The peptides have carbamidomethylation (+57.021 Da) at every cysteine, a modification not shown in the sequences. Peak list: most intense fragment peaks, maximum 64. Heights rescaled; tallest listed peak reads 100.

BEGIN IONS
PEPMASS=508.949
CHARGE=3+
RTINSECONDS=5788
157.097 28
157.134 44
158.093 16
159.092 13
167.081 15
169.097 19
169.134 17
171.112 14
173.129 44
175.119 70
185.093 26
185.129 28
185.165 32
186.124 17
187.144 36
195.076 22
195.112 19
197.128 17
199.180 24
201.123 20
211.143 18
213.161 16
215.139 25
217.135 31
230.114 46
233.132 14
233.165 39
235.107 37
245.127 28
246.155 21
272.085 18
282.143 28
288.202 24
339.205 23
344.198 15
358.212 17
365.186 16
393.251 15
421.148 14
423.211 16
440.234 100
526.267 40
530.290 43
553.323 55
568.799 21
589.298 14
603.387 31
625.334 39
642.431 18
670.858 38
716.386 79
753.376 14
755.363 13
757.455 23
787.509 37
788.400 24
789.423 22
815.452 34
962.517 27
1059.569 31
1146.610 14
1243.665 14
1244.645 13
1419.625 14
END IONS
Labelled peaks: 175.119 -> y(1) +R | 246.155 -> y(2) +A | 440.234 -> y(4) +GH | 553.323 -> y(5) +L | 716.386 -> y(6) +Y | 815.452 -> y(7) +V | 962.517 -> y(8) +F | 1059.569 -> y(9) +P | 530.290 -> y(9)++ | 1146.610 -> y(10) +S | 1243.665 -> y(11) +P | 670.858 -> y(12)++ +P | 185.129 -> b(2) +LA | 158.093 -> y(1)-NH3 | 423.211 -> y(4)-NH3 | 157.134 -> a(2) | 282.143 -> int(PPS) | 344.198 -> int(PFV) | 526.267 -> int(PPSPF) | 625.334 -> int(PPSPFV)
Hits:
- LAPPSPFVYLGHAR (almost certain)
Modifications: none; Chemical formula: C73H109N19O17; Monoisotopic mass: 1523.8249 Da; Share of listed intensity explained: 43%; Organism: Cupriavidus metallidurans; Neutral mass: 1523.825 Da; Termini: one end was not made by the enzyme; Residues the ladder does not order: L1-A2, G11-H12

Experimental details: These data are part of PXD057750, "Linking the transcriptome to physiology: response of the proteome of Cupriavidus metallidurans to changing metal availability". Source species: Cupriavidus metallidurans CH34. Conditions of this sample: medium: Tris-buffered mineral salt medium with sodium gluconate. Protein cleavage by trypsin. Instrument and fragmentation method: Orbitrap Exploris 480, HCD.